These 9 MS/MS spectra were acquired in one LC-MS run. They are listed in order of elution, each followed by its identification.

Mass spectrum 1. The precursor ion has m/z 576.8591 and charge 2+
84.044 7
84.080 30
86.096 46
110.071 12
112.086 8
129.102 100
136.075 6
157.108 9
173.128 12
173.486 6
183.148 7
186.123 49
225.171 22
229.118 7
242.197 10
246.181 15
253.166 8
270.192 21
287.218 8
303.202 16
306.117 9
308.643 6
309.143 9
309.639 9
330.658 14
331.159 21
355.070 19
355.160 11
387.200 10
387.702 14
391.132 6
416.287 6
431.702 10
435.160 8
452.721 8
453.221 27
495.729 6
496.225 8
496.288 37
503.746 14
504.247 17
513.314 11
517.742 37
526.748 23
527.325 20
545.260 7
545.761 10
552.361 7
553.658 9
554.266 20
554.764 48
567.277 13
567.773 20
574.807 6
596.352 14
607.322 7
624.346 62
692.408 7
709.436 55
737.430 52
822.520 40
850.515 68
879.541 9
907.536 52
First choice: RIPEQILGKV [confident]
Fragment assignments: 84.044 = imm. E-H2O, 84.080 = imm. K-NH3, 86.096 = imm. L/I, 112.086 = imm. R-NH3, 242.197 = a2, 246.181 = y2, 253.166 = b2-NH3, 270.192 = b2, 303.202 = y3, 355.160 = PEQ internal, 416.287 = y4, 496.288 = b4, 596.352 = a5, 607.322 = b5-NH3, 624.346 = b5, 709.436 = a6, 737.430 = b6, 822.520 = a7, 850.515 = b7, 879.541 = a8, 907.536 = b8

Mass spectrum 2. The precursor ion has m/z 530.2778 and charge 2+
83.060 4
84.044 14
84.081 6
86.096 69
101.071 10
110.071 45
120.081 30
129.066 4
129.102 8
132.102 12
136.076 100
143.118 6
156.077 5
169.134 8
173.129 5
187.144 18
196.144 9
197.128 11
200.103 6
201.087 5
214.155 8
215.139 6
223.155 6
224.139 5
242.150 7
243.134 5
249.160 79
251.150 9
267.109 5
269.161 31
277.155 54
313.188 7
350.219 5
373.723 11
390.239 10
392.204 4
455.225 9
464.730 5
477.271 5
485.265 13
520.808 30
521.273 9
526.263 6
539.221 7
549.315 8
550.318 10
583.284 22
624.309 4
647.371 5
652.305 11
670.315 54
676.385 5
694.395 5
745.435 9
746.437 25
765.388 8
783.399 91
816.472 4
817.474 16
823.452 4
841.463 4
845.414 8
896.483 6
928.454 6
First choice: YLLSGAGEHL [confident]
Fragment assignments: 84.044 = imm. E-H2O, 86.096 = imm. L/I, 101.071 = GA-CO internal, 110.071 = imm. H, 129.066 = GA internal, 132.102 = y1, 136.076 = imm. Y, 249.160 = a2, 251.150 = y2-H2O, 267.109 = EH internal, 269.161 = y2, 277.155 = b2, 390.239 = b3, 392.204 = y8 2+, 455.225 = y4, 464.730 = b9 2+, 477.271 = b4, 521.273 = parent-H2O 2+, 526.263 = y5, 583.284 = y6, 652.305 = y7-H2O, 670.315 = y7, 765.388 = y8-H2O, 783.399 = y8, 896.483 = y9, 928.454 = b9
Probable co-eluting peptide: QLAPVFQRV, charge 2, m/z 529.31; its peaks: 242.150 = b2, 313.188 = b3, 549.315 = y4, 745.435 = y6, 816.472 = y7

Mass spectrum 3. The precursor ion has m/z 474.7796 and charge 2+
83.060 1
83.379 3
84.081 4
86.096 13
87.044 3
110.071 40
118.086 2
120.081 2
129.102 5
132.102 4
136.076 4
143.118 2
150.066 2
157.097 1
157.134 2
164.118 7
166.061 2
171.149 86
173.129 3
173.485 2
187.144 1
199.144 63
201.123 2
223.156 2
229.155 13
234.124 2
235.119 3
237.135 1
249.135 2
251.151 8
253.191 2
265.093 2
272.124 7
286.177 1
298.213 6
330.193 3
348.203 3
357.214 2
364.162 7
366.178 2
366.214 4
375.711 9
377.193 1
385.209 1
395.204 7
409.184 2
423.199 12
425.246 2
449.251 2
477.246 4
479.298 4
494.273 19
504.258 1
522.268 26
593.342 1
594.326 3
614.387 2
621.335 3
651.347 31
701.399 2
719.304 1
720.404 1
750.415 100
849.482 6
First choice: VVVGDLHPL [confident]
Fragment assignments: 86.096 = imm. L/I, 110.071 = imm. H, 129.102 = VG-CO internal, 132.102 = y1, 157.097 = VG internal, 171.149 = a2, 199.144 = b2, 223.156 = LH-CO internal, 229.155 = y2, 235.119 = HP internal, 251.151 = LH internal, 272.124 = VGD internal, 298.213 = b3, 348.203 = y3-H2O, 366.178 = DLH internal, 366.214 = y3, 375.711 = y7 2+, 385.209 = VGDL internal, 423.199 = GDLH internal, 425.246 = y8 2+, 479.298 = y4, 594.326 = y5, 651.347 = y6, 720.404 = b7, 750.415 = y7, 849.482 = y8

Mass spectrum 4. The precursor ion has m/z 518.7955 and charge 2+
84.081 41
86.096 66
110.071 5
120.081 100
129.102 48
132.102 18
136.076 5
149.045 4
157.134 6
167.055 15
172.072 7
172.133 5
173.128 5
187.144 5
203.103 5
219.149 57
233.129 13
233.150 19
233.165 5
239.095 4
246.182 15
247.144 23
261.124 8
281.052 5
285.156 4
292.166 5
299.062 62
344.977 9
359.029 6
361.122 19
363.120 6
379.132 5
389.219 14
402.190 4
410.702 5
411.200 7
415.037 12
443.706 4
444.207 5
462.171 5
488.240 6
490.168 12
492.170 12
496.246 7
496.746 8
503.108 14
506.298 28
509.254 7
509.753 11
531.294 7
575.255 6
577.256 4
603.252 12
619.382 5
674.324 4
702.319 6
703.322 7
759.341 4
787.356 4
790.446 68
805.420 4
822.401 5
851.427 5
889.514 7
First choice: FVGNLPYKV [confident]
Fragment assignments: 84.081 = imm. K-NH3, 86.096 = imm. L/I, 120.081 = imm. F, 136.076 = imm. Y, 172.072 = GN internal, 219.149 = a2, 233.129 = PY-CO internal, 246.182 = y2, 247.144 = b2, 261.124 = PY internal, 285.156 = GNL internal, 292.166 = YK internal, 389.219 = PYK internal, 506.298 = y4, 531.294 = b5, 619.382 = y5, 790.446 = y7, 889.514 = y8

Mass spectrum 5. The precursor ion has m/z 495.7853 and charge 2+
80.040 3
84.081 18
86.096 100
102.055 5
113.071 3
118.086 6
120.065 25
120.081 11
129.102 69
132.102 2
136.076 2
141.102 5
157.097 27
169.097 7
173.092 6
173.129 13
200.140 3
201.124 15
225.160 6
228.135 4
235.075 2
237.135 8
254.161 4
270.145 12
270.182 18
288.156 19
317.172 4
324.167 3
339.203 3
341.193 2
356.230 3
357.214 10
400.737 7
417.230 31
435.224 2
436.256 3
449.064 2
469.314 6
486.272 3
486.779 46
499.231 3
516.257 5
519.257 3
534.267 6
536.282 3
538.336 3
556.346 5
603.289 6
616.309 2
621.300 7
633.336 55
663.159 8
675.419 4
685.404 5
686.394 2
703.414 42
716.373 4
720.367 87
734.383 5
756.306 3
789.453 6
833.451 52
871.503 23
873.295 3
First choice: KLNISFPAT [confident]
Fragment assignments: 84.081 = imm. K-NH3, 86.096 = imm. L/I, 102.055 = y1-H2O, 120.065 = y1, 120.081 = imm. F, 173.092 = y2-H2O, 225.160 = b2-NH3, 270.145 = y3-H2O, 288.156 = y3, 339.203 = b3-NH3, 356.230 = b3, 400.737 = b7 2+, 435.224 = y4, 436.256 = b8 2+, 469.314 = b4, 486.779 = parent-H2O 2+, 538.336 = b5-H2O, 556.346 = b5, 675.419 = a6, 685.404 = b6-H2O, 686.394 = b6-NH3, 703.414 = b6, 871.503 = b8
Probable co-eluting peptide: GVISPRFDV, charge 2, m/z 495.28; its peaks: 118.086 = y1, 157.097 = b2, 270.182 = b3, 357.214 = b4, 536.282 = y4, 633.336 = y5, 720.367 = y6, 833.451 = y7

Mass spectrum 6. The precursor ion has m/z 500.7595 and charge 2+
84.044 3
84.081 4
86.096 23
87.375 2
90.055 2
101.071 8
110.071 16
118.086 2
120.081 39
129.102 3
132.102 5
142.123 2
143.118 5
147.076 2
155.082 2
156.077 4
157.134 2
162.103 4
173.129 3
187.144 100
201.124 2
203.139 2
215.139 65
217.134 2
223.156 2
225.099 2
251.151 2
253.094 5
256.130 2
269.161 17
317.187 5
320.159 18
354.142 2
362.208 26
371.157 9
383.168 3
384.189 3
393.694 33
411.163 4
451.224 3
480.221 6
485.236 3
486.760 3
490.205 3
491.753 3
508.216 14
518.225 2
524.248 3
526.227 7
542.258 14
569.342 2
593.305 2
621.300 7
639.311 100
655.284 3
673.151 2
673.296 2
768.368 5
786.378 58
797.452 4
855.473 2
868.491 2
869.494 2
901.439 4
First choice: TLFPGTDHI [confident]
Fragment assignments: 86.096 = imm. L/I, 110.071 = imm. H, 120.081 = imm. F, 132.102 = y1, 155.082 = PG internal, 187.144 = a2, 215.139 = b2, 225.099 = DH-CO internal, 251.151 = y2-H2O, 253.094 = DH internal, 256.130 = PGT internal, 269.161 = y2, 320.159 = y6 2+, 354.142 = TDH internal, 362.208 = b3, 371.157 = PGTD internal, 384.189 = y3, 393.694 = y7 2+, 411.163 = GTDH internal, 485.236 = y4, 491.753 = parent-H2O 2+, 508.216 = PGTDH internal, 524.248 = y5-H2O, 542.258 = y5, 621.300 = y6-H2O, 639.311 = y6, 768.368 = y7-H2O, 786.378 = y7

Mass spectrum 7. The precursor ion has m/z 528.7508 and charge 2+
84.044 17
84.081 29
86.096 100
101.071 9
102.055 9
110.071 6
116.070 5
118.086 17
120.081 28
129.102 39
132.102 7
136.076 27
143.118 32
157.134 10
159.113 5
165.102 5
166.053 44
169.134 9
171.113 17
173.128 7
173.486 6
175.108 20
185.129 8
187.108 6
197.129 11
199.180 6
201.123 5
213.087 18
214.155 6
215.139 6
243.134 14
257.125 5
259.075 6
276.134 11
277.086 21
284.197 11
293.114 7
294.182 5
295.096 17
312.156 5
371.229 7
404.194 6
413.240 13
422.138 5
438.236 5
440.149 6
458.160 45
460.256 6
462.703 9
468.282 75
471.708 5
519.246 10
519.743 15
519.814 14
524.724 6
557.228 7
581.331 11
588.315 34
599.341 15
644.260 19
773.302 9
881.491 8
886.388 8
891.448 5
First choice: GLLESVYEM(ox) [confident]
Fragment assignments: 84.044 = imm. E-H2O, 86.096 = imm. L/I, 102.055 = imm. E, 136.076 = imm. Y, 143.118 = a2, 159.113 = SV-CO internal, 166.053 = y1, 171.113 = b2, 187.108 = SV internal, 215.139 = LE-CO internal, 243.134 = LE internal, 277.086 = y2-H2O, 284.197 = b3, 293.114 = YE internal, 295.096 = y2, 413.240 = b4, 440.149 = y3-H2O, 458.160 = y3, 519.743 = parent-H2O 2+, 557.228 = y4, 581.331 = b6-H2O, 599.341 = b6, 644.260 = y5, 773.302 = y6, 886.388 = y7, 891.448 = b8

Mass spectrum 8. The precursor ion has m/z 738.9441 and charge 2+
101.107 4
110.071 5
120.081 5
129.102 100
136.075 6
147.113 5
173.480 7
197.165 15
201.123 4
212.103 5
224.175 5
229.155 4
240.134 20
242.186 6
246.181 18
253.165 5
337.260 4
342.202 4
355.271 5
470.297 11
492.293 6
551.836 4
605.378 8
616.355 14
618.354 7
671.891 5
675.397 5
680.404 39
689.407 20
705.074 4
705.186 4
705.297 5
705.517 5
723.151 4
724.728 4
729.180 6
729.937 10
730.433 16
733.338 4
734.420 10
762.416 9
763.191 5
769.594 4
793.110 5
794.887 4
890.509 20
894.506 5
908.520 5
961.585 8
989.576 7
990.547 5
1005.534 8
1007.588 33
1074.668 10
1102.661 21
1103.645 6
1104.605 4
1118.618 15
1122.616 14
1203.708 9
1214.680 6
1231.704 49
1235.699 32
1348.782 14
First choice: KLLDIRSYLEKV [confident]
Fragment assignments: 101.107 = a1, 136.075 = imm. Y, 224.175 = b2-H2O, 229.155 = y2-NH3, 242.186 = b2, 246.181 = y2, 337.260 = b3-H2O, 342.202 = LLD internal, 355.271 = b3, 470.297 = b4, 551.836 = b9 2+, 616.355 = b10 2+, 618.354 = y10 2+, 671.891 = b11-NH3 2+, 680.404 = b11 2+, 729.937 = parent-H2O 2+, 730.433 = parent-NH3 2+, 894.506 = y7, 961.585 = a8, 989.576 = b8, 1007.588 = y8, 1074.668 = a9, 1102.661 = b9, 1104.605 = y9-H2O, 1122.616 = y9, 1203.708 = a10, 1214.680 = b10-NH3, 1231.704 = b10, 1235.699 = y10, 1348.782 = y11

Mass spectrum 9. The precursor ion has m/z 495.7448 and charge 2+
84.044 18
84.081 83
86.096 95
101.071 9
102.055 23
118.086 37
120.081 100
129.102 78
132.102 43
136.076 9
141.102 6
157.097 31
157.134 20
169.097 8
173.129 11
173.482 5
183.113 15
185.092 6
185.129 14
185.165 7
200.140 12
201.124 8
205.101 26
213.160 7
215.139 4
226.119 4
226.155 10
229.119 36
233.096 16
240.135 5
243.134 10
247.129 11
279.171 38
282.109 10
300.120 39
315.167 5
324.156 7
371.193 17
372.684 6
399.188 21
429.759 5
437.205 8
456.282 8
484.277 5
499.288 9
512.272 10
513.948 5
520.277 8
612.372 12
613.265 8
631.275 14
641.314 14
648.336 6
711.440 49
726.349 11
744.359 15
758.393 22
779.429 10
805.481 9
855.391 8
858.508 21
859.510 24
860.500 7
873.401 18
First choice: TMPSDVLEV [confident]
Fragment assignments: 84.044 = imm. E-H2O, 86.096 = imm. L/I, 102.055 = imm. E, 118.086 = y1, 205.101 = a2, 229.119 = y2-H2O, 233.096 = b2, 247.129 = y2, 282.109 = PSD-H2O internal, 300.120 = PSD internal, 399.188 = PSDV internal, 512.272 = PSDVL internal, 613.265 = b6-H2O, 631.275 = b6, 641.314 = PSDVLE internal, 726.349 = b7-H2O, 744.359 = b7, 758.393 = y7, 855.391 = b8-H2O, 873.401 = b8

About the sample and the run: Origin (species): Homo sapiens. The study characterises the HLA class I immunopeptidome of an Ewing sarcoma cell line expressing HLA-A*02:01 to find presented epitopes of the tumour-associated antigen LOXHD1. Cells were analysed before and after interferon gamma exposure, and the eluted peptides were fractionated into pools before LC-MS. Sample conditions: run type: fraction series; strain: SK-N-MC expressing HLA-A*02:01; material: cells; health: Ewing sarcoma; treatment: interferon gamma; dose: 100 IU/mL; time: 24 h; extract: HLA class I peptides (bb7.2 immunoprecipitation); fraction: 1. The peptides were not produced by a protease digestion step. The mass spectrometer used was Orbitrap Fusion, with HCD as the fragmentation method.